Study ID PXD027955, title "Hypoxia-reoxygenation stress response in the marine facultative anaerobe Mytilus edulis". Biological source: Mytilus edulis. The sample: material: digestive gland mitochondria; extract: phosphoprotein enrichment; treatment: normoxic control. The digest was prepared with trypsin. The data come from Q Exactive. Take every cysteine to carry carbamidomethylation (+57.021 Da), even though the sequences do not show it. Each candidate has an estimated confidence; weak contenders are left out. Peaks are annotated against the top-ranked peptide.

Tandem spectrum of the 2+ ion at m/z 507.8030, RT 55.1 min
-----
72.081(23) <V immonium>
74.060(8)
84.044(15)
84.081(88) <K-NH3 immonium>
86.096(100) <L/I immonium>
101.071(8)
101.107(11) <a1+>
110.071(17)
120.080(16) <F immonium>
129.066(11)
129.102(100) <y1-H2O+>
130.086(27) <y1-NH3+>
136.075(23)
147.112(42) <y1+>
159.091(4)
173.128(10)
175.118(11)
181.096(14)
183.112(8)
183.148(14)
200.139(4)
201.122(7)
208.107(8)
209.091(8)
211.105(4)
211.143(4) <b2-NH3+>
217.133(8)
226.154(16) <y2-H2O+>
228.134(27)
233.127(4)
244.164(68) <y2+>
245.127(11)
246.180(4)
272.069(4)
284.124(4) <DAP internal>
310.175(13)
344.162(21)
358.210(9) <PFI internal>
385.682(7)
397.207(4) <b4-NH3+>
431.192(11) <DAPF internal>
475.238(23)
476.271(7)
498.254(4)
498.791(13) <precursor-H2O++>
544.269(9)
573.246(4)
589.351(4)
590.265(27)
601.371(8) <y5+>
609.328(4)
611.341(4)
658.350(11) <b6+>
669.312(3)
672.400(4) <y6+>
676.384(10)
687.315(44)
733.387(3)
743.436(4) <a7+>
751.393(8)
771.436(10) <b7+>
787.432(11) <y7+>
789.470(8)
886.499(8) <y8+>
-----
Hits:
1. KVDAPFIPK | 99%
Modified residues: none | Chemical formula: C49H79N11O12 | Calculated monoisotopic mass: 1013.5910 Da | Error: +0.5 ppm | Matched intensity: 58% | Bonds covered: 7 of 8 | Neutral mass: 1013.591 Da